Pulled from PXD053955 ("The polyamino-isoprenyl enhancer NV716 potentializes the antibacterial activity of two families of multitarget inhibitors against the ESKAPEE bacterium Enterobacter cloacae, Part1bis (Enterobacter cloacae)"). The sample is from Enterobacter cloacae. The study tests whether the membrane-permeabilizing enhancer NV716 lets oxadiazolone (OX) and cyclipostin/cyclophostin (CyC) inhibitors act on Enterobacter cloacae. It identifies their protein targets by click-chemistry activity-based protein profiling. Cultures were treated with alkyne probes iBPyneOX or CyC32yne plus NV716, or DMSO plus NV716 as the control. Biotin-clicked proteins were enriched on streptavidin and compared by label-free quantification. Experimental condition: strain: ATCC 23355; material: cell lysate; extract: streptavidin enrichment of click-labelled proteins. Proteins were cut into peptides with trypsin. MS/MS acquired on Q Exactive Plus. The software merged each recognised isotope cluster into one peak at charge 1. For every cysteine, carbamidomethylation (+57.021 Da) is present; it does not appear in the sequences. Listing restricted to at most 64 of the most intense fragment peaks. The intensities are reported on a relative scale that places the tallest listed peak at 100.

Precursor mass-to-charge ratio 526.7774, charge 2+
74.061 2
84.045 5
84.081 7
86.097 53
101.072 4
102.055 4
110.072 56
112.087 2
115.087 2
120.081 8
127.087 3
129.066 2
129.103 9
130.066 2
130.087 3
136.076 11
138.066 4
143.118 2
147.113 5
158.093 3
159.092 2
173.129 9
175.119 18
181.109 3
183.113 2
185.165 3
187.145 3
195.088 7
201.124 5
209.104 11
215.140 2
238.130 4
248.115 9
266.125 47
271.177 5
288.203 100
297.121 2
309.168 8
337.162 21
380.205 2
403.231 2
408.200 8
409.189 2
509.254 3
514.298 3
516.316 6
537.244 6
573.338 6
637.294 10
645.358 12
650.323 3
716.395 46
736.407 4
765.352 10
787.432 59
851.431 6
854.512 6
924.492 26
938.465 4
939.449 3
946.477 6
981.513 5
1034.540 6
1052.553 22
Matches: {"AGHAAELDLR": "confident, 99%"}
PTMs: none | Formula: C44H73N15O15 | Precursor error: -0.8 ppm | Matched intensity: 80% | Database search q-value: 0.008 | Observed mass: 1051.540 Da | Residues the ladder does not order: none
Explained peaks: 175.119 (y1), 288.203 (y2), 403.231 (y3), 516.316 (y4), 645.358 (y5), 716.395 (y6), 787.432 (y7), 924.492 (y8), 981.513 (y9), 129.066 (b2), 266.125 (b3), 337.162 (b4), 408.200 (b5), 537.244 (b6), 650.323 (b7), 765.352 (b8), 158.093 (y1-NH3), 271.177 (y2-NH3), 248.115 (b3-H2O), 101.072 (a2), 238.130 (a3), 309.168 (a4), 380.205 (a5), 1052.553 (parent), 181.109 (internal HA-CO), 195.088 (internal GH), 209.104 (internal HA), 84.045 (imm. E-H2O), 86.097 (imm. L/I), 102.055 (imm. E), 110.072 (imm. H), 112.087 (imm. R-NH3)